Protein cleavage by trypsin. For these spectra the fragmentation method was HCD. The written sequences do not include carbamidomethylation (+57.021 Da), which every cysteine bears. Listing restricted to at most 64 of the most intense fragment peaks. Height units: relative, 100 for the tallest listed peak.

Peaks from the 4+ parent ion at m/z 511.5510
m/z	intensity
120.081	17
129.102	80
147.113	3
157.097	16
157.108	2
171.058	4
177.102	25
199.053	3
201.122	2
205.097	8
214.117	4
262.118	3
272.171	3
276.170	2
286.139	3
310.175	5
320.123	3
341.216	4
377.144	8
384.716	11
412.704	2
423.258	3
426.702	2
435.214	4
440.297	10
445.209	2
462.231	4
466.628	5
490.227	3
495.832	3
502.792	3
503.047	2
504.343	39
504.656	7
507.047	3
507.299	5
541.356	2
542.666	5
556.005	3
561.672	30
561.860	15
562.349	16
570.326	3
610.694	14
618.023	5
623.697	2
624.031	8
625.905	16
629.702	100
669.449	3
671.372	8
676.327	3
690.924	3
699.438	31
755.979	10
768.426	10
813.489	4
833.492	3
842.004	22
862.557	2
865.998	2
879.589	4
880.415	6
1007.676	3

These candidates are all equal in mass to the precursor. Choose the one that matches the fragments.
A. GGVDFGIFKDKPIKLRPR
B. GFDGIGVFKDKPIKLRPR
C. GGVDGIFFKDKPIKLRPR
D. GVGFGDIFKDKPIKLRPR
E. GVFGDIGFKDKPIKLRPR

The answer is D, GVGFGDIFKDKPIKLRPR. b and y ions matched: 15 for A, 16 for B, 14 for C, 21 for D and 16 for E.

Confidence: confident
Annotated peaks: F immonium = 120.081; a2 = 129.102; b2 = 157.097; y1-H2O = 157.108; internal GF-CO = 177.102; internal GF = 205.097; b3 = 214.117; internal GFG = 262.118; y2 = 272.171; internal FK = 276.170; internal GDI = 286.139; internal FGD = 320.123; internal GFGD = 377.144; y7 2+ = 440.297; y11 3+ = 466.628; y8-NH3 2+ = 495.832; y8 2+ = 504.343; precursor-H2O 4+ = 507.047; precursor-NH3 4+ = 507.299; y4 = 541.356; y13 3+ = 542.666; y14 3+ = 561.672; y9 2+ = 561.860; y15 3+ = 610.694; b17 3+ = 623.697; y10 2+ = 625.905; y16 3+ = 629.702; y5 = 669.449; y11-NH3 2+ = 690.924; y11 2+ = 699.438; y12 2+ = 755.979; y13 2+ = 813.489; y14-NH3 2+ = 833.492; y14 2+ = 842.004; y7-NH3 = 862.557; y7 = 879.589; y8 = 1007.676